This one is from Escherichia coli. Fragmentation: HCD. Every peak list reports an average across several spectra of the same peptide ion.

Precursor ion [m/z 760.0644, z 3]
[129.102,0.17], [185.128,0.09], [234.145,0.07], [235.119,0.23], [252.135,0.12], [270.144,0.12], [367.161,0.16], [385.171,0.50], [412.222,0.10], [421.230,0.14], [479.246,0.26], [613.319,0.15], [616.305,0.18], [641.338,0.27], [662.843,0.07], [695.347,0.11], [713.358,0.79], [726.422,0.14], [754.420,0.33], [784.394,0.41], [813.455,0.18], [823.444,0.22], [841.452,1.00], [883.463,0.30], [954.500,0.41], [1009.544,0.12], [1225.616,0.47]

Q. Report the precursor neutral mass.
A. From (m/z − 1.00728) × 3 we get 2277.171 Da.

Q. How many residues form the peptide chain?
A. 22 amino acid residues.

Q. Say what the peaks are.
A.
234.145: y2 +SK
479.246: y5 +SSA
616.305: y6 +H
713.358: y7 +P
784.394: y8 +A
883.463: y9 +V
954.500: y10 +A
641.338: b5
754.420: b6 +L
841.452: b7 +S
421.230: b7^2
1009.544: b9 +PA
1225.616: b11 +TD
662.843: b12^2 +V
129.102: y1-H2O
695.347: y7-H2O
823.444: b7-H2O
412.222: b7-H2O^2
726.422: a6
813.455: a7
235.119: int PH
252.135: int PAT-H2O
270.144: int PAT
385.171: int PATD

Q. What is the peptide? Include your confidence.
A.
1. RLENQLSPATDVAVAPHSSASK - 99%

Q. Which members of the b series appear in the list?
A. b5, b6, b7, b9, b11 and b12.

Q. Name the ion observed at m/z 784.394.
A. The peak at m/z 784.394 is the ion y8, which here means the last 8 residues (APHSSASK), charge 1+.

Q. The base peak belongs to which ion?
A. The ion observed at m/z 841.452 is b7. It represents the first 7 residues (RLENQLS), charge 1+.

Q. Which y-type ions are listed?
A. y2, y5, y6, y7, y8, y9 and y10.